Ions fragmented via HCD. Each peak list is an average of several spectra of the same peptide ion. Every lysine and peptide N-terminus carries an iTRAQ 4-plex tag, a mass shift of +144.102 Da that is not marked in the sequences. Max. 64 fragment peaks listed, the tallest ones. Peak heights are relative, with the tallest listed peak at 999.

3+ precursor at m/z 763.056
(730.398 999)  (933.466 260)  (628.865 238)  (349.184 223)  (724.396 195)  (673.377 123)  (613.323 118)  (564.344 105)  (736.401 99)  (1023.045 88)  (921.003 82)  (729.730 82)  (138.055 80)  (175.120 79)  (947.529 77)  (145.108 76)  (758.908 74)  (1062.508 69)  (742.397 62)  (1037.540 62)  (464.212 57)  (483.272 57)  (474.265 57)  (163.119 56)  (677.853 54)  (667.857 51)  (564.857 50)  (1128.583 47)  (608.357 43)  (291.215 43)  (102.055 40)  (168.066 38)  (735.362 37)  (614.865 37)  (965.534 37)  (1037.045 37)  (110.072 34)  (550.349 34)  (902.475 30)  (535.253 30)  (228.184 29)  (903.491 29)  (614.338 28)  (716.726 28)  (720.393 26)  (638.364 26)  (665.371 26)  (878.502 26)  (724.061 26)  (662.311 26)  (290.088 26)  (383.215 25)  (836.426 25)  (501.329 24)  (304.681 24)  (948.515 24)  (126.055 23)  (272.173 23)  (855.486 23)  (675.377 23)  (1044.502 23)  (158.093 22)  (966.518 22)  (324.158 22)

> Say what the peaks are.
mz,ion
175.120,y1
349.184,y3
464.212,y4
535.253,y5
735.362,y7
933.466,y9
1062.508,y10
667.857,y11 2+
724.396,y12 2+
501.329,b3
673.377,b5
677.853,b9 2+
158.093,y1-NH3
1044.502,y10-H2O
758.908,y13-H3PO4 2+
742.397,b6-H3PO4
855.486,b7-H3PO4
564.344,b8-H3PO4 2+
628.865,b9-H3PO4 2+
921.003,b15-H3PO4 2+
730.398,p-H3PO4 3+
102.055,imm E
145.108,cleaved tag

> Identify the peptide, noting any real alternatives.
LSRGDS[Phospho]LKEPTSIADSSR
Match confidence: 0.99

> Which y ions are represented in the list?
y1, y3, y4, y5, y7, y9, y10, y11 and y12.

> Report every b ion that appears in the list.
b3, b5 and b9.